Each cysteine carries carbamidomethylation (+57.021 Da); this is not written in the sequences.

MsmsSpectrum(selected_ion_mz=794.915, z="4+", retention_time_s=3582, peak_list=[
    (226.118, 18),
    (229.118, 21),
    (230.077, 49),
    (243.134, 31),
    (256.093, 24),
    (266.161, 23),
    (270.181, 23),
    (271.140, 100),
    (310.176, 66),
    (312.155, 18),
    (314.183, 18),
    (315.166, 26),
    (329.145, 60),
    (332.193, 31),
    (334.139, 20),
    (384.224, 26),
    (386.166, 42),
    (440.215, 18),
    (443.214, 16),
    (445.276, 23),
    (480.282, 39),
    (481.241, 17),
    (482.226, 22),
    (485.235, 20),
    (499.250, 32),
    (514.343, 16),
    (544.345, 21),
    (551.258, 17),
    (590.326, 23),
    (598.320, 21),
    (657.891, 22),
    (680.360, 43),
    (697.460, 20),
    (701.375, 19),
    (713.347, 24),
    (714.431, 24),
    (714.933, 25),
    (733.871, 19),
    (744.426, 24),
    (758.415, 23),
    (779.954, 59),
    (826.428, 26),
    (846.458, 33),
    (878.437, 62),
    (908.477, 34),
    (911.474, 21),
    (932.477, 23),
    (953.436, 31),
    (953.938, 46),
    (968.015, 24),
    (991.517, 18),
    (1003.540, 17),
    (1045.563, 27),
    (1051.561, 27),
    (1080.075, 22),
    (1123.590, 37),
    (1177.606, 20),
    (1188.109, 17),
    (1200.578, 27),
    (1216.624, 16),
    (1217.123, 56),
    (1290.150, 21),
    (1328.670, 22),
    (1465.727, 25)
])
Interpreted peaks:
int. GVN	271.140
y(2)	310.176
int. VND	329.145
y(6)	680.360
int. GVND	386.166
y(4)	480.282
y(20)^2+	1123.590
y(8)	908.477
y(14)^2+	846.458
b(5)	499.250
y(10)	1200.578
y(18)^2+	1051.561
b(4)	384.224
y(12)	1465.727
b(3)	270.181
y(19)^2+	1080.075
y(11)	1328.670
b(5)-NH3	482.226
y(23)^2+	1290.150
b(6)	598.320
int. FGE	334.139
y(18)^3+	701.375
int. GPA	226.118
b(5)-H2O	481.241
y(21)^2+	1188.109
y(22)^2+	1216.624
Peptide call: IGVNDVFGESGPALELLHKYELDAEGIYK
How sure: very high
Other contenders: -
Modified residues: none
Calculated monoisotopic mass: 3175.6077 Da
Backbone bonds with an ion: 17 of 28
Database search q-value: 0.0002
Source protein: 1-deoxy-D-xylulose-5-phosphate synthase (dxs_1, C7GFA2)
Residues the ladder does not order: I1-V3, P12-E15, Y20-E21, L22-D23, A24-E25, G26-I27, Y28-K29

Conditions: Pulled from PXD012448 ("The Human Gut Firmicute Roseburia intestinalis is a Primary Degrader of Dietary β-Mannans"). The sample was taken from Roseburia intestinalis L1-82. The study asks how the gut Firmicute Roseburia intestinalis degrades dietary β-mannans. Cultures grown on YCFA with glucose or acetylated galactoglucomannan (AcGGM) as sole carbon source were compared by label-free proteomics of gel-fractionated proteins. Experimental condition: strain: L1-82; genome: PRJNA30005; medium: YCFA with 0.5% acetylated galactoglucomannan; time: mid-exponential phase. Enzyme used for proteolysis: trypsin. Instrument used: Q Exactive. Fragmentation used: HCD.